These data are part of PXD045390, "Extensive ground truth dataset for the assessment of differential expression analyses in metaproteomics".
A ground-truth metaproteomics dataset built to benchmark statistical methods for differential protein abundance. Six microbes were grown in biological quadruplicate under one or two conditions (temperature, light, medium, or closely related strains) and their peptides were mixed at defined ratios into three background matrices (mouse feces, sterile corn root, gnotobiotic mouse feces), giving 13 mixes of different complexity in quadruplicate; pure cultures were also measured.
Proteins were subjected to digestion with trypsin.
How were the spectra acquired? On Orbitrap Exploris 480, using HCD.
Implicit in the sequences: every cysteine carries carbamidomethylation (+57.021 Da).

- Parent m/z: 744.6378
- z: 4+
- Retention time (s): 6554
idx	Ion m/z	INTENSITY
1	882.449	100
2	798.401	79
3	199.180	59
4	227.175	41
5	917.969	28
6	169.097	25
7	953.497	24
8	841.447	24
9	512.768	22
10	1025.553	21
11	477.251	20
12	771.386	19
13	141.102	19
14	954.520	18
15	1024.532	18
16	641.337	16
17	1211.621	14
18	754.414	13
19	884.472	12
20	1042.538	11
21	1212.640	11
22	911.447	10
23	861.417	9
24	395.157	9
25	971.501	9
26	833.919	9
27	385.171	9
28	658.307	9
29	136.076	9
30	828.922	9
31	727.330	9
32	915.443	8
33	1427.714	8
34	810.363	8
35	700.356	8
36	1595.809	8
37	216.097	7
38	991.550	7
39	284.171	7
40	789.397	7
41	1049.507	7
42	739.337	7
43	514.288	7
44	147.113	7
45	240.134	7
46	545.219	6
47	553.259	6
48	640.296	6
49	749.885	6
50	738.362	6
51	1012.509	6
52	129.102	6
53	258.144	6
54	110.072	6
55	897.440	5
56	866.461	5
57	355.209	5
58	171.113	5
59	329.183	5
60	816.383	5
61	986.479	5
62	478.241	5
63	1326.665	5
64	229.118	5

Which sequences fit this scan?
LISEAADALSAVAPAPATDGEALSISQAAHK
Posterior probability: 0.99
Also possible: none found

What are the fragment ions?
imm(H) = 110.072 | y1-H2O = 129.102 | internal-AP-CO = 141.102 | y1 = 147.113 | internal-AP = 169.097 | internal-AV = 171.113 | a2 = 199.180 | internal-SQ = 216.097 | b2 = 227.175 | internal-APA = 240.134 | internal-SAV = 258.144 | y2 = 284.171 | internal-ISQ = 329.183 | y3 = 355.209 | internal-PATD = 385.171 | b5 = 514.288 | internal-PAPATD = 553.259 | y6 = 641.337 | b7 = 700.356 | y15^2 = 749.885 | y7 = 754.414 | b8 = 771.386 | y16-H2O^2 = 789.397 | y16^2 = 798.401 | y17^2 = 833.919 | y8 = 841.447 | b9-H2O = 866.461 | y18^2 = 882.449 | b9 = 884.472 | y19^2 = 917.969 | b10-H2O = 953.497 | y9 = 954.520 | b10 = 971.501 | b11-H2O = 1024.532 | b11 = 1042.538 | y12 = 1211.621 | b13 = 1212.640 | y13 = 1326.665 | y14 = 1427.714 | y16 = 1595.809

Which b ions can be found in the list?
b2, b5, b7, b8, b9, b10, b11 and b13.

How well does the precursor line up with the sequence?
The calculated m/z is 744.6385, so the error is -0.9 ppm.